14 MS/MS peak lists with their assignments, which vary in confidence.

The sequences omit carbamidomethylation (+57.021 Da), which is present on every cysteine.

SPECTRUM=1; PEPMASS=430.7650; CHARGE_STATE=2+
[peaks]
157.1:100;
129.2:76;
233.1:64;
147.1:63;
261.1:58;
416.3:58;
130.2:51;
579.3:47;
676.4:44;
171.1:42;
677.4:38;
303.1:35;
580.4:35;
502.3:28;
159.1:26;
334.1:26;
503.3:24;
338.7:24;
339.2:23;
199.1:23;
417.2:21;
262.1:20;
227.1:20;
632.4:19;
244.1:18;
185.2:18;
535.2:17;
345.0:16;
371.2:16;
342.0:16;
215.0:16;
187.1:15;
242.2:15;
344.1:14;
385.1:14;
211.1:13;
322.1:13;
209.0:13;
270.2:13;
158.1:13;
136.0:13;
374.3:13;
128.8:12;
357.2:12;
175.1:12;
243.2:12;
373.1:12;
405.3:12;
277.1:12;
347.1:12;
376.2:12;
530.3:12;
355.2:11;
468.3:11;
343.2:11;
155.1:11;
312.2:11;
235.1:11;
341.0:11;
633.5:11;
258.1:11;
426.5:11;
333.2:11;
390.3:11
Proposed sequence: AIPYLGVK 75%
Neutral mass: 859.515 Da
Annotation: 147.1 y1, 303.1 y3, 416.3 y4, 579.3 y5, 676.4 y6, 185.2 b2, 129.2 y1-H2O, 157.1 a2, 136.0 imm Y, 417.2 y4 M+1

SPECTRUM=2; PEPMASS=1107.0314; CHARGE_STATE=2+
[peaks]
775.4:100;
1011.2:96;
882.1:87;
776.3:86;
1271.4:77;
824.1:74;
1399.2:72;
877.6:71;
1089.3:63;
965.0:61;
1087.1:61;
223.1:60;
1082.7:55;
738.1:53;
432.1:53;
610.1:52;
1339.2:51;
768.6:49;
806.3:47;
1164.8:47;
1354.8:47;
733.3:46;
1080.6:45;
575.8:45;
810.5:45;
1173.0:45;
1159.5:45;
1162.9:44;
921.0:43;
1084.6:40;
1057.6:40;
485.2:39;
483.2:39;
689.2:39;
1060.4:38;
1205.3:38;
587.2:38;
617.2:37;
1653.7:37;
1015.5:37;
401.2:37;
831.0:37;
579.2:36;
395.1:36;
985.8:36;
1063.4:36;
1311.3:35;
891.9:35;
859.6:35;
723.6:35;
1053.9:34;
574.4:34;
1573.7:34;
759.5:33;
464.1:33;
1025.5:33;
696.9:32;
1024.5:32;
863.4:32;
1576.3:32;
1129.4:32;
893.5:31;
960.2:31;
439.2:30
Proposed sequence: no reliable match
Neutral mass: 2212.048 Da

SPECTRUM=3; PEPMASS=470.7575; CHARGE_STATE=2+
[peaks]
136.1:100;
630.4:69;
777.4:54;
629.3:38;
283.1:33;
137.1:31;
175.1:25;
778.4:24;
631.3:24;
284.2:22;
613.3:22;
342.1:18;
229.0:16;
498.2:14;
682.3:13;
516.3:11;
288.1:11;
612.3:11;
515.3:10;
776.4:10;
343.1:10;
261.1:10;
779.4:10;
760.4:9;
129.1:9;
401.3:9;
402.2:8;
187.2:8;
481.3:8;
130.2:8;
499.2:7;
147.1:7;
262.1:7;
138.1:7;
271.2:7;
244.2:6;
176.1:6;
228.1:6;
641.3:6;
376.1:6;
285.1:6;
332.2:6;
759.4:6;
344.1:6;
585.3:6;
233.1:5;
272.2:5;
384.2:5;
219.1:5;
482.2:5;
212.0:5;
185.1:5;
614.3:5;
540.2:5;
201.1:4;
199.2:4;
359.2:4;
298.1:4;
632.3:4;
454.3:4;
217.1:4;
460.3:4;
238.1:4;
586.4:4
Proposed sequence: unassigned
Neutral mass: 939.500 Da

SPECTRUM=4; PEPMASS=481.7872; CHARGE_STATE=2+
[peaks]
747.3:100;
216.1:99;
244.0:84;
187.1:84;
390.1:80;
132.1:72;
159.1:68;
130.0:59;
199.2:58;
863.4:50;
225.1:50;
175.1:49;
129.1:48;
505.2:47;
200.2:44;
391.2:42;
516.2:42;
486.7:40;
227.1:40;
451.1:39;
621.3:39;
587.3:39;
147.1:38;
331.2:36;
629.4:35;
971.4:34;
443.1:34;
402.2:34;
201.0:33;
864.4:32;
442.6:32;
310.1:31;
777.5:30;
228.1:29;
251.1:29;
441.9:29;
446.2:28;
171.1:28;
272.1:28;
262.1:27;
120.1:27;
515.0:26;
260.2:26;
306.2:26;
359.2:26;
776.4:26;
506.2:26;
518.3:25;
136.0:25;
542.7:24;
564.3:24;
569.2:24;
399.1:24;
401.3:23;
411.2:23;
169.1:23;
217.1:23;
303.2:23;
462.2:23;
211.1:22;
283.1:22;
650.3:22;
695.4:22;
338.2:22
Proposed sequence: VSFNLAAIK 99%
Matched intensity: 23%
Neutral mass: 961.560 Da
Annotation: 147.1 y1, 260.2 y2, 331.2 y3, 402.2 y4, 629.4 y6, 776.4 y7, 863.4 y8, 187.1 b2, 129.1 y1-H2O, 169.1 b2-H2O, 159.1 a2, 306.2 a3, 120.1 imm F, 864.4 y8 M+1

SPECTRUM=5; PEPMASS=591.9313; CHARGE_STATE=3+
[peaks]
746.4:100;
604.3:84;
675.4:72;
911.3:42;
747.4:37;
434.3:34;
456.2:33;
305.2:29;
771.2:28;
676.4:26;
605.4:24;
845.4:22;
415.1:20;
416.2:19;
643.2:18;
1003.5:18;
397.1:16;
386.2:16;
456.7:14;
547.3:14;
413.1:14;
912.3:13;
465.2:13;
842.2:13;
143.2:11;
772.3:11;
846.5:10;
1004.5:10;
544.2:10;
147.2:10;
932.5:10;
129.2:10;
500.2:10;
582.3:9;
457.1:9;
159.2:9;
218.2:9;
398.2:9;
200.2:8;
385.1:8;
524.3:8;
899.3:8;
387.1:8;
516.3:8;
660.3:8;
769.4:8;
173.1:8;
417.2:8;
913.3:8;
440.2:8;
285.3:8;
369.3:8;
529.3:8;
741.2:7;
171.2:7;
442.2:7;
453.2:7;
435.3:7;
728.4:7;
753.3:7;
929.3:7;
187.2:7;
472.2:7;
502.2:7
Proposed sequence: unknown
Neutral mass: 1772.772 Da

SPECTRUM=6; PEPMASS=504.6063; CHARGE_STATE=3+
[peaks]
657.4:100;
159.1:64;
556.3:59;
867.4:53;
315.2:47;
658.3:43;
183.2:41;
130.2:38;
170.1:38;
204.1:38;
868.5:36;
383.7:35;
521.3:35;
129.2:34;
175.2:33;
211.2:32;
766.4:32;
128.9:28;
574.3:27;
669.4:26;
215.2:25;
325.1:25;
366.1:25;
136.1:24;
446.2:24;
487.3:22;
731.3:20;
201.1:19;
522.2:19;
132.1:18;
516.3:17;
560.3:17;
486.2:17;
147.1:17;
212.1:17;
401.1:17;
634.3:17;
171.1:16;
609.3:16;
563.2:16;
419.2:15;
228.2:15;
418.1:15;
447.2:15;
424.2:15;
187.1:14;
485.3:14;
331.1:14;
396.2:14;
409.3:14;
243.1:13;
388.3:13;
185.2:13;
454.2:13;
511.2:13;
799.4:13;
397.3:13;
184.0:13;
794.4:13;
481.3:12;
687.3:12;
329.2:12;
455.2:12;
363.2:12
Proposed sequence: WCAVKPIPNLEGK 98%
Matched intensity: 30%
Neutral mass: 1510.797 Da
Annotation: 147.1 y1, 204.1 y2, 446.2 y4, 560.3 y5, 657.4 y6, 867.4 y8, 418.1 b3, 129.2 y1-H2O, 187.1 y2-NH3, 329.2 y6 2+ or b2-H2O, 159.1 imm W, 658.3 y6 M+1, 868.5 y8 M+1

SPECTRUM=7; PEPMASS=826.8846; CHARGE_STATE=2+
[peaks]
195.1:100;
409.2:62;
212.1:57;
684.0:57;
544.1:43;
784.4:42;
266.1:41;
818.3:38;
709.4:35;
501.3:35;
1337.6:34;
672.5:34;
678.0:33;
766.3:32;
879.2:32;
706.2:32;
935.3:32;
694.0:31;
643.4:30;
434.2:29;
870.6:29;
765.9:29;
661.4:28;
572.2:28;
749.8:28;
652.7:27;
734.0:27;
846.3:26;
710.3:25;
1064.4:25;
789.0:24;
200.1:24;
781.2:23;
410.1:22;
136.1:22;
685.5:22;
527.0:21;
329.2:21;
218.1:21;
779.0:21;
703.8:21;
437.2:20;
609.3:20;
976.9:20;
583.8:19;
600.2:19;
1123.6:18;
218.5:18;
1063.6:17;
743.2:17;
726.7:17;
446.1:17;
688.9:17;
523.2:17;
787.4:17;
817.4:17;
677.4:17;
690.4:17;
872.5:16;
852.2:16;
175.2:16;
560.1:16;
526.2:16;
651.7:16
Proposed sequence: unknown
Neutral mass: 1651.755 Da

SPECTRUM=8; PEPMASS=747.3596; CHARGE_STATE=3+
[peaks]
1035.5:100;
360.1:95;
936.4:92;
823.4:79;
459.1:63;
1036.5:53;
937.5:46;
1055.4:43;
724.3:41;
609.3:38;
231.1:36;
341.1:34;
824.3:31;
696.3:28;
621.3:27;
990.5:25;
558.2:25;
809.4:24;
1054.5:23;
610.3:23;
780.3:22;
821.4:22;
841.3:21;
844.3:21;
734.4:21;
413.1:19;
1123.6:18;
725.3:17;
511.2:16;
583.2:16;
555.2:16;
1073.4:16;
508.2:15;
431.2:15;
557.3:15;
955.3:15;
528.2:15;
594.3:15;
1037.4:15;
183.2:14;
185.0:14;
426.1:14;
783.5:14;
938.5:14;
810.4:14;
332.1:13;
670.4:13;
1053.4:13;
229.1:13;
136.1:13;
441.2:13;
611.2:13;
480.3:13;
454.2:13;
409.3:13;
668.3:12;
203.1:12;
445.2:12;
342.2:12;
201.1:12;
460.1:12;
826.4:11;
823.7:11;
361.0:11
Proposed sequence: no reliable match
Neutral mass: 2239.057 Da

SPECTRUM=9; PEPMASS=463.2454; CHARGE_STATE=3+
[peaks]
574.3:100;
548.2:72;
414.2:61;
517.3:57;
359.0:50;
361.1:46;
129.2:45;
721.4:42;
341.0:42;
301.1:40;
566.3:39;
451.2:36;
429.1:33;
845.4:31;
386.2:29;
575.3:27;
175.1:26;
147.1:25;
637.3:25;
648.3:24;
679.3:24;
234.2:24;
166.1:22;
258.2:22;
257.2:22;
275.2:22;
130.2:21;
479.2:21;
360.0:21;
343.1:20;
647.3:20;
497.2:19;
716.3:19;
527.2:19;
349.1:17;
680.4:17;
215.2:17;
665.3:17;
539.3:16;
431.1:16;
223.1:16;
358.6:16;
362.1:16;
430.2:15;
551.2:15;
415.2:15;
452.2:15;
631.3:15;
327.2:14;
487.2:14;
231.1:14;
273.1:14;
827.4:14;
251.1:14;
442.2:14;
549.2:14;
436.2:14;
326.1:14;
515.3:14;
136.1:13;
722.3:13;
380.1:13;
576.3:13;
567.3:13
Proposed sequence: LYHLTENLEQK 90%
Matched intensity: 23%
Neutral mass: 1386.714 Da
Annotation: 147.1 y1, 275.2 y2, 517.3 y4, 631.3 y5, 414.2 b3, 527.2 b4, 436.2 b7 2+, 129.2 y1-H2O, 257.2 y2-H2O, 258.2 y2-NH3, 386.2 a3 or y3-H2O, 136.1 imm Y, 415.2 b3 M+1

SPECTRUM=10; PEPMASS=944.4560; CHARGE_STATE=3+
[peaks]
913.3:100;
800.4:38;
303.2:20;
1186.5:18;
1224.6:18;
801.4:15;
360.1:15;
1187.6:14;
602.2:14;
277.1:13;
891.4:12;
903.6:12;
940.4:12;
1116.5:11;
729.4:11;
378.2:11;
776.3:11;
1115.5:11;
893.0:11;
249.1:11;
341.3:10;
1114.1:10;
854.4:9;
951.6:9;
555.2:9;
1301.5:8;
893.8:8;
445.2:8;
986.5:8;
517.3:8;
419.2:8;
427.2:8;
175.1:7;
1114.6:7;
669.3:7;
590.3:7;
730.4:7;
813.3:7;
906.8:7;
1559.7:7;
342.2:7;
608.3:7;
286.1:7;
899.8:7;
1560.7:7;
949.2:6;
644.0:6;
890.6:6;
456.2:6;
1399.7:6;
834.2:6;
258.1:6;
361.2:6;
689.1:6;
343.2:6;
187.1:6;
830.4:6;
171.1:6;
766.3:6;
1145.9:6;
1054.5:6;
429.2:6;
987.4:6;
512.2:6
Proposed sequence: unidentified
Neutral mass: 2830.346 Da

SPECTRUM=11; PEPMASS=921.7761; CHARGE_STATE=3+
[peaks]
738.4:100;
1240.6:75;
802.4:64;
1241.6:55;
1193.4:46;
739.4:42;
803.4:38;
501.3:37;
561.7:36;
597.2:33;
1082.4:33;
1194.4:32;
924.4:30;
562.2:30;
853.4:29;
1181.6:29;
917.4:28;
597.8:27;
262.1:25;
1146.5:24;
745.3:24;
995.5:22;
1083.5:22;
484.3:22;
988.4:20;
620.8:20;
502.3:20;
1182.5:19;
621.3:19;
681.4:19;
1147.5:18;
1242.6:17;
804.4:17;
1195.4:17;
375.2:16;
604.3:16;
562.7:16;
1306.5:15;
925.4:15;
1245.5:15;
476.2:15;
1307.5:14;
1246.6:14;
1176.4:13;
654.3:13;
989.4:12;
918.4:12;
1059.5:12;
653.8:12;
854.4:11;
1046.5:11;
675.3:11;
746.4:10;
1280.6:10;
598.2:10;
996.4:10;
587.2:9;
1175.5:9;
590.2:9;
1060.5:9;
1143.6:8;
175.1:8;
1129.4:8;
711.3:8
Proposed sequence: unidentified
Neutral mass: 2762.306 Da

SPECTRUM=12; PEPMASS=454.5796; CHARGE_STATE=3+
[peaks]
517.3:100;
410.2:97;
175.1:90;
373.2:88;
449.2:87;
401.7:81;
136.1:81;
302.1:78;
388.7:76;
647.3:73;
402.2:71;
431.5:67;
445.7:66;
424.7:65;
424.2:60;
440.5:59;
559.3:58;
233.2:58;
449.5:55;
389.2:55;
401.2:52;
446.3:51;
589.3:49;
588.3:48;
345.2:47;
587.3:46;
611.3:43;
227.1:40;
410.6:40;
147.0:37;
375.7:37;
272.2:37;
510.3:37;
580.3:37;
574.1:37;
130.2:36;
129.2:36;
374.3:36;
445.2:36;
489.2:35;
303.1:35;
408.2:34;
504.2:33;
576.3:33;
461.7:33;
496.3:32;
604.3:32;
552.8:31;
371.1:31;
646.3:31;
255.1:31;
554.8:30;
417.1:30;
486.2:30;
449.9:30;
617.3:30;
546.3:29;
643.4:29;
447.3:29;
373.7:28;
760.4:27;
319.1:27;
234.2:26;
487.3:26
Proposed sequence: no confident match
Neutral mass: 1360.717 Da

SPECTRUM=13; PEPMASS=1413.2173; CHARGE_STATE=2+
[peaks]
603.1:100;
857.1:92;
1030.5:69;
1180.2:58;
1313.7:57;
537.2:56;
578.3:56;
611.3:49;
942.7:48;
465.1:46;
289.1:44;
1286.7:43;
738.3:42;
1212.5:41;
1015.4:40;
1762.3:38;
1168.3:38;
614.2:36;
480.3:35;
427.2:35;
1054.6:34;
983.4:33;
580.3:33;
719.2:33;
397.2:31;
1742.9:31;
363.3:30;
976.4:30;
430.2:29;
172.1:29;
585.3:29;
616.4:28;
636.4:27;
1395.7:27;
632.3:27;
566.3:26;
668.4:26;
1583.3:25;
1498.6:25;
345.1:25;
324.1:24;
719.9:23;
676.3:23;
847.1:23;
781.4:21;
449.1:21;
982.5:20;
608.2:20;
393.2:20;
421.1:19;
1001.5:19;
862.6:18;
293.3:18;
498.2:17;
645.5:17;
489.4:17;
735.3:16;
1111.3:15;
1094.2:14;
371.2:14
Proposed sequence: unassigned
Neutral mass: 2824.420 Da

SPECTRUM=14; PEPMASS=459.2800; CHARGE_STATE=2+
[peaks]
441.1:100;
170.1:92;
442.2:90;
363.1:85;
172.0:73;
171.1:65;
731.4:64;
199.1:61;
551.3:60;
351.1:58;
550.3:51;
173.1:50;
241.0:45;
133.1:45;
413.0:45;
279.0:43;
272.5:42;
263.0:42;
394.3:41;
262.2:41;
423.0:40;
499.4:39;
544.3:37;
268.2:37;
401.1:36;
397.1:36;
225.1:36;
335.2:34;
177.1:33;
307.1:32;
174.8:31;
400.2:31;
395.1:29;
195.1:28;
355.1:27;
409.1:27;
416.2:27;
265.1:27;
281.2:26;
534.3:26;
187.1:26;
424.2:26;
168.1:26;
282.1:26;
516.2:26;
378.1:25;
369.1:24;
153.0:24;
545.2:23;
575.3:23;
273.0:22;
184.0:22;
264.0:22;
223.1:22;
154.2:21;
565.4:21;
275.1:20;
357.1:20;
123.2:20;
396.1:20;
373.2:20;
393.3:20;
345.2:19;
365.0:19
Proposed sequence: ATGSGKIKR 65%
Neutral mass: 916.545 Da
Annotation: 416.2 y3, 544.3 y4, 373.2 y7 2+

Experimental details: In terms of species, the sample is from Trichodesmium erythraeum IMS101. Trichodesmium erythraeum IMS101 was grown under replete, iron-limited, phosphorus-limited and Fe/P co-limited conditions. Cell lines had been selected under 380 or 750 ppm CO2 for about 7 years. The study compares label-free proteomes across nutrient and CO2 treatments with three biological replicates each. Recorded for this sample: strain: IMS101. Digest: trypsin. Acquisition instrument: Orbitrap Fusion. Fragment m/z values are accurate only to about 0.5.